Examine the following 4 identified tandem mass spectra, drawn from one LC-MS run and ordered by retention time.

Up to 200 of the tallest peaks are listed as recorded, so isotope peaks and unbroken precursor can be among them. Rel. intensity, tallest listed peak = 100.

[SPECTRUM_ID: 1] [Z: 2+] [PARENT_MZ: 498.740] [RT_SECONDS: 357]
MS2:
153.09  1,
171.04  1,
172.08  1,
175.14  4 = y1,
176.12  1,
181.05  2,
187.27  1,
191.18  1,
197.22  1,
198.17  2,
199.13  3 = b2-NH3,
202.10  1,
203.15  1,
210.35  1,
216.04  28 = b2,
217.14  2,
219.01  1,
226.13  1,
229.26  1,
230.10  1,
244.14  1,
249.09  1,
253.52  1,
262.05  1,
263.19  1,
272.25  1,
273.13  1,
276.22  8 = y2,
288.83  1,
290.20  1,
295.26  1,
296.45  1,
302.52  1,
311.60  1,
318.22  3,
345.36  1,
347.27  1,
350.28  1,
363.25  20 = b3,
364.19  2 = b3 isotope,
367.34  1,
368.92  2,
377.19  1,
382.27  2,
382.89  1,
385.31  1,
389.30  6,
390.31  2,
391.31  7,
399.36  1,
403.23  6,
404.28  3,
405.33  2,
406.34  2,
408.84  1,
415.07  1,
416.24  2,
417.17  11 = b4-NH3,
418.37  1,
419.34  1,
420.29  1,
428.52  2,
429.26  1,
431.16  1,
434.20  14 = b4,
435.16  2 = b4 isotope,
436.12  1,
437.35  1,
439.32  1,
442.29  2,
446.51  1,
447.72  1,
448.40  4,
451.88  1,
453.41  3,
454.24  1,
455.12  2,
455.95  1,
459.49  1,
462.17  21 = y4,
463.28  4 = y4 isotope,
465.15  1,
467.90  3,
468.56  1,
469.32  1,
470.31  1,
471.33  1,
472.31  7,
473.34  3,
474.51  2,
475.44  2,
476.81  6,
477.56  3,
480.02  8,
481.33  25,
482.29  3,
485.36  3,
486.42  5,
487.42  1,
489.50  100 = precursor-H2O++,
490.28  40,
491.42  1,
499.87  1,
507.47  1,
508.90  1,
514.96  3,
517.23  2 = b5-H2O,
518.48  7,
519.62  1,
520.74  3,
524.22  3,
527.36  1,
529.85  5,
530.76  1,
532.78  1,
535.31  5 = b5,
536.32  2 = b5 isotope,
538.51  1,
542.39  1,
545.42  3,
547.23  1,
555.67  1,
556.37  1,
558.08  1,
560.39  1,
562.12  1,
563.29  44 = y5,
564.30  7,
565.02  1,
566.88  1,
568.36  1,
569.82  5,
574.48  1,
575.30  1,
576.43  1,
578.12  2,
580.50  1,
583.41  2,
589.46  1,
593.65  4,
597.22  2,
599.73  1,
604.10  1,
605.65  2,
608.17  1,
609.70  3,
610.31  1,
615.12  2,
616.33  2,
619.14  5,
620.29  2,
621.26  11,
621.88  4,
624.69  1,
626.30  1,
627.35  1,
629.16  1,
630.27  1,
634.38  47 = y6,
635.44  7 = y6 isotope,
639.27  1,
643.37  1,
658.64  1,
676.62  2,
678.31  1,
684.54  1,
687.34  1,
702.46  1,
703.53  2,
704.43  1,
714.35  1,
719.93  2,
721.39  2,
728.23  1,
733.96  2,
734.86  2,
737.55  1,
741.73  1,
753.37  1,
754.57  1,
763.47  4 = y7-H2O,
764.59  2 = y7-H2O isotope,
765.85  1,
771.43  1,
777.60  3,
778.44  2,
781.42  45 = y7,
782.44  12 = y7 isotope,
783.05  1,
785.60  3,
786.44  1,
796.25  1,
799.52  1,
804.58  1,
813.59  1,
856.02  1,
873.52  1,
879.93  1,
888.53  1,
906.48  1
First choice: TNFATGETR
Match confidence: near certain
PTMs: none
Calculated mass: 995.4672 Da
Bonds covered: 6 of 8
Protein: A-kinase anchor protein 7-like phosphoesterase domain-containing protein (Tb11.01.5460, Q382E8)
Organism: Trypanosoma brucei
Observed mass: 995.465 Da

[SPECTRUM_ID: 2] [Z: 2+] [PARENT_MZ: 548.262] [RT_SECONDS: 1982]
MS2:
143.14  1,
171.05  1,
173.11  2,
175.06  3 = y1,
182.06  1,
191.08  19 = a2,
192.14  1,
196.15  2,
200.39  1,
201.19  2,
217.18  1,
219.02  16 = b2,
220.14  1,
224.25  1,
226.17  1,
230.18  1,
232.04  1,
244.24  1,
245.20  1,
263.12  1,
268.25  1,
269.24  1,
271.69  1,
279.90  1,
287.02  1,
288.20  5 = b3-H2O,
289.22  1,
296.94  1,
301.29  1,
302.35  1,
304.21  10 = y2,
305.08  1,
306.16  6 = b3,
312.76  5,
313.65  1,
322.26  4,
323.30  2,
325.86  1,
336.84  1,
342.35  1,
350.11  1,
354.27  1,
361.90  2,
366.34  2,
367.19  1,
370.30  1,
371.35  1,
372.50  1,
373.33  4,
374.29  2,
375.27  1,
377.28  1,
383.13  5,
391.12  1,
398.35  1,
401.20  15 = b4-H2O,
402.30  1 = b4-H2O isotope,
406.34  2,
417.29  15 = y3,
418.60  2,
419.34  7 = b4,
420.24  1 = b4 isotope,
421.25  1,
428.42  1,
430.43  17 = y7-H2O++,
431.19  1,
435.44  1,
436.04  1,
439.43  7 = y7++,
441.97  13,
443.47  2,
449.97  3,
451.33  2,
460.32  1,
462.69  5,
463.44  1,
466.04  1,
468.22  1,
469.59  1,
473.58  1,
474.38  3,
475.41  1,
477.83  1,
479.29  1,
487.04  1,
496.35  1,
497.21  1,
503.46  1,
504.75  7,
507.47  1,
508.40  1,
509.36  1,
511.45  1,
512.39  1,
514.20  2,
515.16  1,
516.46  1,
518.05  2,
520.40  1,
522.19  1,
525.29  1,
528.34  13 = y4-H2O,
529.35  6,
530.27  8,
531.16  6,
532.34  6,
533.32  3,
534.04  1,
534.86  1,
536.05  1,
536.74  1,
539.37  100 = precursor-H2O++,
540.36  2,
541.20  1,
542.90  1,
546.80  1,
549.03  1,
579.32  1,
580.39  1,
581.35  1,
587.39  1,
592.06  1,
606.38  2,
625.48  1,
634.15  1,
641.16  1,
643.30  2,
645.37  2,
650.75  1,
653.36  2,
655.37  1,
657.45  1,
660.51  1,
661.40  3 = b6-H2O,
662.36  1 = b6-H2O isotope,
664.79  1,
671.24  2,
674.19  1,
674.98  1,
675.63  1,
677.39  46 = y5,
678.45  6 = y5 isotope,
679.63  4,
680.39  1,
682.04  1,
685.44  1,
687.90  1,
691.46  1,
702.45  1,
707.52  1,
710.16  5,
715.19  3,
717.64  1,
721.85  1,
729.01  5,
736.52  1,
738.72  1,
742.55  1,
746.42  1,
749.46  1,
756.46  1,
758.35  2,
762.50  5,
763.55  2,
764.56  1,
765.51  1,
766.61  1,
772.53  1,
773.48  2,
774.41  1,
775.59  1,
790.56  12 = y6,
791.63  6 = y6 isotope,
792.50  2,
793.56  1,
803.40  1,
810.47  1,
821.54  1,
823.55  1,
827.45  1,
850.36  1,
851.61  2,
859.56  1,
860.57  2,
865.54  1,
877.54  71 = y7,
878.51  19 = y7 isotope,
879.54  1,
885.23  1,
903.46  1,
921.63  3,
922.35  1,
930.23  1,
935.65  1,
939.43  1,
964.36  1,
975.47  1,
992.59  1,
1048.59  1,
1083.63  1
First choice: SMSLMEIER
Match confidence: near certain
PTMs: none
Calculated mass: 1094.5100 Da
Bonds covered: 6 of 8
Protein: RNA-editing substrate-binding complex 8 protein HEAT repeats domain-containing protein (Tb10.6k15.0150, Q389W4)
Organism: Trypanosoma brucei
Observed mass: 1094.509 Da

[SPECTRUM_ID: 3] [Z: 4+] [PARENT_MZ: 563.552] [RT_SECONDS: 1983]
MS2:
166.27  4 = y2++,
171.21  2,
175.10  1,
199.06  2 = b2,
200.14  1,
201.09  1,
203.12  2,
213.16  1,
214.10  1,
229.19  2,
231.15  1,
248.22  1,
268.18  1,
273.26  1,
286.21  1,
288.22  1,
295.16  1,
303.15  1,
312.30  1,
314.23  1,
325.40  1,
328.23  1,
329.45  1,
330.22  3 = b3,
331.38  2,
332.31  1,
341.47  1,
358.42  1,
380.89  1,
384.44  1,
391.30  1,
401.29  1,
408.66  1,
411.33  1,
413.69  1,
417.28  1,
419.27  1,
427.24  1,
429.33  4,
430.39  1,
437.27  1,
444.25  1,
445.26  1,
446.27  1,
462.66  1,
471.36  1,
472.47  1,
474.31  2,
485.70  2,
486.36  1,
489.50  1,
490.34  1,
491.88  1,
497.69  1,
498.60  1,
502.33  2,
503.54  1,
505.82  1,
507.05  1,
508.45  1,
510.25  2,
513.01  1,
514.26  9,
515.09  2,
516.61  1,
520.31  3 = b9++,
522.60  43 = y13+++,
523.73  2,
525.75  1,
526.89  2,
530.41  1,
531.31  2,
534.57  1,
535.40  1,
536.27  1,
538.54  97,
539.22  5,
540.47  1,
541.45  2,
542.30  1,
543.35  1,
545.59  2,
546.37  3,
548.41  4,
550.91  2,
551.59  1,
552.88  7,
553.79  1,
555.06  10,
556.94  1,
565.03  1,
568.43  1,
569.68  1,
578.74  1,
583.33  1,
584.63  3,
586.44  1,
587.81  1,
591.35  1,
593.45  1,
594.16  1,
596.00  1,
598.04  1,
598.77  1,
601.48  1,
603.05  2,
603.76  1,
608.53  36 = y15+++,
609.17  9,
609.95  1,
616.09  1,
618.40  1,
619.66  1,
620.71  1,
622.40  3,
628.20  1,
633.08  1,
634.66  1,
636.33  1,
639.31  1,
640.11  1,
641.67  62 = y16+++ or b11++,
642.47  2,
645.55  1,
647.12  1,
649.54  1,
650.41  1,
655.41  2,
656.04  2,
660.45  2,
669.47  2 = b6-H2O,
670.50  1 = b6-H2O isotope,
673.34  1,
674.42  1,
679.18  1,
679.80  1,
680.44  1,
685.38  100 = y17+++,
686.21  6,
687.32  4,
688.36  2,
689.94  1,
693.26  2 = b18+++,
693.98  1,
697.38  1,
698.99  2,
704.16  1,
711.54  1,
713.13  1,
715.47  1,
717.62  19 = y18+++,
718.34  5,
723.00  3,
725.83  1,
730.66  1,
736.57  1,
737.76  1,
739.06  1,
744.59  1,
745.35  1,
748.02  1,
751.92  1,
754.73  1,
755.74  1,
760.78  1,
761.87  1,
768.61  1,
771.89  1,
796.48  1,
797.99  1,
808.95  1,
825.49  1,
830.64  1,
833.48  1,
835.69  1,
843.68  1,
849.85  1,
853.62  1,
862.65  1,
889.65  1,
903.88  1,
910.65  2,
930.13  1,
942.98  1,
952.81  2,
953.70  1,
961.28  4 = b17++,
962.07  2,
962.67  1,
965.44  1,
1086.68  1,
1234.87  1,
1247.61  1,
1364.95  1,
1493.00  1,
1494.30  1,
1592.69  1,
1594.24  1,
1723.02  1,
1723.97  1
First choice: TPMVEEVRPNEPITLVDRR
Match confidence: near certain
PTMs: none
Calculated mass: 2250.1791 Da
Bonds covered: 8 of 18
Protein: Uncharacterized protein (Tb03.26J7.200, Q580M9)
Organism: Trypanosoma brucei
Observed mass: 2250.179 Da

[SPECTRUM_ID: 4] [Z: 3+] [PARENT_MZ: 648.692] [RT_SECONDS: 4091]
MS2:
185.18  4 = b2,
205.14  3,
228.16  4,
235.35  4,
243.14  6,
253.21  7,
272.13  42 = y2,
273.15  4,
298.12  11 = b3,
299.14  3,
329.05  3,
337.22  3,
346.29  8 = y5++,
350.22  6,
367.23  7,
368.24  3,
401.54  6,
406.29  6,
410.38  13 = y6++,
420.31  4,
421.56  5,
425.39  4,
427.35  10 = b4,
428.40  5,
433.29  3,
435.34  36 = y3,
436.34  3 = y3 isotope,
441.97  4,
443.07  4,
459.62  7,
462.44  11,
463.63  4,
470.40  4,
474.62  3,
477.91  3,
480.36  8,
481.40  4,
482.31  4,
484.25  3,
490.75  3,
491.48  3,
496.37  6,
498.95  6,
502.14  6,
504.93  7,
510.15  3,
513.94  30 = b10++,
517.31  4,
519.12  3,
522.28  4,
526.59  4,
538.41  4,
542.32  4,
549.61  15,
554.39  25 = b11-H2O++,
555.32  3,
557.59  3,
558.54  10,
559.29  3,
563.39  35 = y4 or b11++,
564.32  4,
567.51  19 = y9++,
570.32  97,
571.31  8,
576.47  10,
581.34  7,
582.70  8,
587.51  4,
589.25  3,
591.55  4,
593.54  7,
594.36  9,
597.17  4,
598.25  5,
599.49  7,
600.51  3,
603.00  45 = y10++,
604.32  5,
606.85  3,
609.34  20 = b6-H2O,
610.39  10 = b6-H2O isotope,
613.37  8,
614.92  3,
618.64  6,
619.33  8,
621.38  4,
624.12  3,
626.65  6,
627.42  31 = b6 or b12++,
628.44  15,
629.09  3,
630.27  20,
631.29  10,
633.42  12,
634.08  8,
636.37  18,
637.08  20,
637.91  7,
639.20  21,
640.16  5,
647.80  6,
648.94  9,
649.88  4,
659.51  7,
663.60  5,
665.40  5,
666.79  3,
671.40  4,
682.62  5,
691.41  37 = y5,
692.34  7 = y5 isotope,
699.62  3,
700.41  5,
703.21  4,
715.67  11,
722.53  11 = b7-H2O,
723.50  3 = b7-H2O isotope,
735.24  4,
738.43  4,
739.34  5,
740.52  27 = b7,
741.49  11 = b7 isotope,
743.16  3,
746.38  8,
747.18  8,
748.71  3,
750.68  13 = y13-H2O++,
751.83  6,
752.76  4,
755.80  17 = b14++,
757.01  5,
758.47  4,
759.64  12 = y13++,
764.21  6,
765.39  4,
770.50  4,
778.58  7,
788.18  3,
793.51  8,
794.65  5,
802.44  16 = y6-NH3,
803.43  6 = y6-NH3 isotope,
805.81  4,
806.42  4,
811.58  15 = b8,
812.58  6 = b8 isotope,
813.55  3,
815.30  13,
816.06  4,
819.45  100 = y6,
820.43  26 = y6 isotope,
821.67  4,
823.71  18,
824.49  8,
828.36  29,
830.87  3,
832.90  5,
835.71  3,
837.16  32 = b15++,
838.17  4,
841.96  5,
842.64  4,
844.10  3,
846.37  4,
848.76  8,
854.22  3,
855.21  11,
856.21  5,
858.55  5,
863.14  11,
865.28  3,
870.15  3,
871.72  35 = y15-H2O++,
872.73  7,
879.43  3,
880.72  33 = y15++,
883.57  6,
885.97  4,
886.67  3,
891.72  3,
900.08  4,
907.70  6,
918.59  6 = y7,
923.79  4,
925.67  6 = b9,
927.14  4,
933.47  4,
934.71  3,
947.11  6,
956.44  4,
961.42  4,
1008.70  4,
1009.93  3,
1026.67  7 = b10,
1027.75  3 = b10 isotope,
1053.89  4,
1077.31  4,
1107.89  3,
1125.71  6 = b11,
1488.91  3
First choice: ALLESIIANTVQQQYPR
Match confidence: near certain
PTMs: none
Calculated mass: 1943.0476 Da
Bonds covered: 11 of 16
Protein: Spliced leader RNA PSE-promoter transcription factor, putative (Tb07.27M11.650, Q57WR3)
Organism: Trypanosoma brucei
Observed mass: 1943.054 Da

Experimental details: organism=Trypanosoma brucei brucei TREU927. Experimental condition: strain: TREU927; material: affinity-purified mitoribosomal small subunit assembly intermediate. The protease used was trypsin. Data acquired on LTQ Orbitrap Elite. Fragment m/z values are accurate only to about 0.5.